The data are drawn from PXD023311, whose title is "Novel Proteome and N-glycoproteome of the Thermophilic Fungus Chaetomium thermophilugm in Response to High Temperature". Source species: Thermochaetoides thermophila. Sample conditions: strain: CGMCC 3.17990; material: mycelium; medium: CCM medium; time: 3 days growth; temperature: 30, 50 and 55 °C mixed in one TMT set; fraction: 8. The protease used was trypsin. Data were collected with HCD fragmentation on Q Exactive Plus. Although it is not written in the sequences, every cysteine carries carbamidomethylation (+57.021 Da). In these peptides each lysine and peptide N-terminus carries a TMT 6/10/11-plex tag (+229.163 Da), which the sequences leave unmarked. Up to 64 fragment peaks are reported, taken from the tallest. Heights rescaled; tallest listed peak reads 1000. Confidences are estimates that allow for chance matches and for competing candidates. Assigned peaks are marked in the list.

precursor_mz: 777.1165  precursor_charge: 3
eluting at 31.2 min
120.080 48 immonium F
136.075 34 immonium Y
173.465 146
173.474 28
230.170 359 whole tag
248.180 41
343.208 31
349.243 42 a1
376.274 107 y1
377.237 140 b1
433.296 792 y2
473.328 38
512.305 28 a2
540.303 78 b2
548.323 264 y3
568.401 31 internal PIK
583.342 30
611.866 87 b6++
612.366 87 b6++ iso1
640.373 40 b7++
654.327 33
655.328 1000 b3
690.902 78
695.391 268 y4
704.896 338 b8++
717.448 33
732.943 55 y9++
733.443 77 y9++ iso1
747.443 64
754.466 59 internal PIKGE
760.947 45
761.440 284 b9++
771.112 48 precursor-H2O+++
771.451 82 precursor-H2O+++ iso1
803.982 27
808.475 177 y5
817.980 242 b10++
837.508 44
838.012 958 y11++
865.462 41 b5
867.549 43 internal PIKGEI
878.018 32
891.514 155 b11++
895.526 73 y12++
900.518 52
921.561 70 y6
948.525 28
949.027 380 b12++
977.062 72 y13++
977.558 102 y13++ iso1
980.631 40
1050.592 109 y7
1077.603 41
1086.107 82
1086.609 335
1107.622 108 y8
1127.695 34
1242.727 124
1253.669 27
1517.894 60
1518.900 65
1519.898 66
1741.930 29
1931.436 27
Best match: FYDPIKGEILFN[Deamidated]GK
How sure: 0.99
Mods: deamidation on N12
Molecular formula: C103[13C]12H176N19[15N]3O28
Calculated mass: 2328.3338 Da
Precursor mass error: -2.6 ppm
Share of listed intensity explained: 80%
Source protein: Uncharacterized protein (CTHT_0057800, G0SCM9)
Residues: 1131-1144
Neutral mass: 2328.328 Da
Stretches of unproven order: P4-I5